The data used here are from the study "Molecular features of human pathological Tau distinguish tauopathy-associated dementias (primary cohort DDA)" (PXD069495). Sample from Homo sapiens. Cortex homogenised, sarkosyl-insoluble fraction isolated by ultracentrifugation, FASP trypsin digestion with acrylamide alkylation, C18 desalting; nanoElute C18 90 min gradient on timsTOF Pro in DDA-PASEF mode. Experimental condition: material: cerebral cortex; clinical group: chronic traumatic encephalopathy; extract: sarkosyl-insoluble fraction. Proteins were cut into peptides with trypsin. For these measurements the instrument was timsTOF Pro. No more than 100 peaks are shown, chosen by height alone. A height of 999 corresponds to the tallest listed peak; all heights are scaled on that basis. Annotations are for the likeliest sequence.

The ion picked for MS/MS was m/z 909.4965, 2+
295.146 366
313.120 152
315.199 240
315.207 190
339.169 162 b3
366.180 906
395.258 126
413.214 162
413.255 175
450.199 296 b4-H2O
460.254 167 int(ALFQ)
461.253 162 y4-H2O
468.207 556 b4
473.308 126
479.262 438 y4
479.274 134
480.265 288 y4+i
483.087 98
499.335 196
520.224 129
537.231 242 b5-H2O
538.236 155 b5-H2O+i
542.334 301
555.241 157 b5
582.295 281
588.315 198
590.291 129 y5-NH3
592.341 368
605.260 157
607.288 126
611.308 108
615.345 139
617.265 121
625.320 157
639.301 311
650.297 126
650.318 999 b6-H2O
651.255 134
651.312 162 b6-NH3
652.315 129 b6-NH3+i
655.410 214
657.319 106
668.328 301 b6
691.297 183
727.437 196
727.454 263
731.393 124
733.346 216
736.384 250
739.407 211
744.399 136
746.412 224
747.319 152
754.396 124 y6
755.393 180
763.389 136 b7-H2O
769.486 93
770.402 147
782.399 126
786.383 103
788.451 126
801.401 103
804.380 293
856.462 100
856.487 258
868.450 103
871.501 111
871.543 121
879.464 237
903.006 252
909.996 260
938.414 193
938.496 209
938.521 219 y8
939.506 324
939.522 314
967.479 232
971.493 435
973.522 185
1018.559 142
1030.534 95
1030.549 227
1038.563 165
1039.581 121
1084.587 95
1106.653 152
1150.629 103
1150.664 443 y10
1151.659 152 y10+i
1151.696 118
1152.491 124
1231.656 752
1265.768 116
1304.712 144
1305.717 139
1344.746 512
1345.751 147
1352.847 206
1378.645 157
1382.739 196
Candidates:
1) (-17.03)-QLNESIIVALFQGQFK, 90%
Mods: cyclisation to pyroglutamate on the N-terminus | Calculated mass: 1816.9723 Da | Error: +3.4 ppm | Protein: Ubiquitin carboxyl-terminal hydrolase 8 (USP8, P40818) | Neutral mass: 1816.978 Da | Order not fixed by the main ion series: Q1-N3, I7-V8, A9-L10, F11-Q12, G13-K16